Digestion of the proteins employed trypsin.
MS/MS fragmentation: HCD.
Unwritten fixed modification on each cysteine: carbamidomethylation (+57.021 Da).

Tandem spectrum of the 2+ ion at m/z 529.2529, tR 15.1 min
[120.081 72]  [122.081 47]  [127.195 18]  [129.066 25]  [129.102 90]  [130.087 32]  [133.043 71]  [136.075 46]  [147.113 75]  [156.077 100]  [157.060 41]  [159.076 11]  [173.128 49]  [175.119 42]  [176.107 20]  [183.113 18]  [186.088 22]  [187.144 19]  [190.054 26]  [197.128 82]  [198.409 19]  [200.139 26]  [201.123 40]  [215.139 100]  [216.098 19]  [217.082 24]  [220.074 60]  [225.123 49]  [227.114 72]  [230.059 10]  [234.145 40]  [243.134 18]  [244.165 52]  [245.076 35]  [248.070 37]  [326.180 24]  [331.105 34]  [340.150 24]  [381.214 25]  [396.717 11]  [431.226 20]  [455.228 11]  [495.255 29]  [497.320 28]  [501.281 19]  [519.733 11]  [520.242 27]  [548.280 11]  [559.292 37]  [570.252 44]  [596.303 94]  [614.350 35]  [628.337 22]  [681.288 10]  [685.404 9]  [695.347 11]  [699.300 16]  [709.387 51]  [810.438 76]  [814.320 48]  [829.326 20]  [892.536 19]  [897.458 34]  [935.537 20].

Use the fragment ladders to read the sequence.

Neutral precursor mass: 1056.491 Da, from m/z 529.2529 at charge 2+.

Here is the y series, read from the C-terminus and starting from water plus a proton (19.018):
y1 147.113: +128.095 = K
y2 234.145: +87.032 = S
y3 381.214: +147.069 = F
y4 495.255: +114.041 = N
y5 596.303: +101.048 = T
y6 709.387: +113.084 = L/I
y7 810.438: +101.051 = T
y8 897.458: +87.020 = S
What is left from the last y ion to MH+: 160.04 = C(+57.02)

The match is CSTLTNFSK (calculated mass 1056.491 Da). The steps do not tell L from I, so the letters chosen there are not shown by the ladders.

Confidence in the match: 0.99
Assigned peaks: imm. F 120.081 | y1-H2O 129.102 | y1-NH3 130.087 | a1 133.043 | y1 147.113 | a2 220.074 | b2-H2O 230.059 | y2 234.145 | b2 248.070 | b3-H2O 331.105 | y3 381.214 | y7-H2O^2 396.717 | y4 495.255 | prec-H2O^2 520.242 | y5 596.303 | y6 709.387 | y7 810.438 | y8 897.458